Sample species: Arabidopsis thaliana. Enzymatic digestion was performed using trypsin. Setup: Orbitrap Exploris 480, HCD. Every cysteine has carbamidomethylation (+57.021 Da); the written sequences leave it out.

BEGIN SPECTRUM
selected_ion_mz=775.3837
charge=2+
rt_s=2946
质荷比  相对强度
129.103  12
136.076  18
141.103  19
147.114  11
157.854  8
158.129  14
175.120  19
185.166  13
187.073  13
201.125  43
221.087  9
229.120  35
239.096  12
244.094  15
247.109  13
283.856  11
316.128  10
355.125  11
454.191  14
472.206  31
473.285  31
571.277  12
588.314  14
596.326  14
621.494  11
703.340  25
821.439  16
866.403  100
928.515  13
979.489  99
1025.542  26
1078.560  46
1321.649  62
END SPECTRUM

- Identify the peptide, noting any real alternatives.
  {"VEGGEVIYDDQGLR": 0.90}

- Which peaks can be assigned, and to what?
  immonium Y: 136.076
y1: 175.120
internal EG: 187.073
a2: 201.125
b2: 229.120
internal DQ: 244.094
b5-H2O: 454.191
b5: 472.206
y4: 473.285
b6: 571.277
y5: 588.314
y6: 703.340
y7: 866.403
y8: 979.489
y9: 1078.560
y12: 1321.649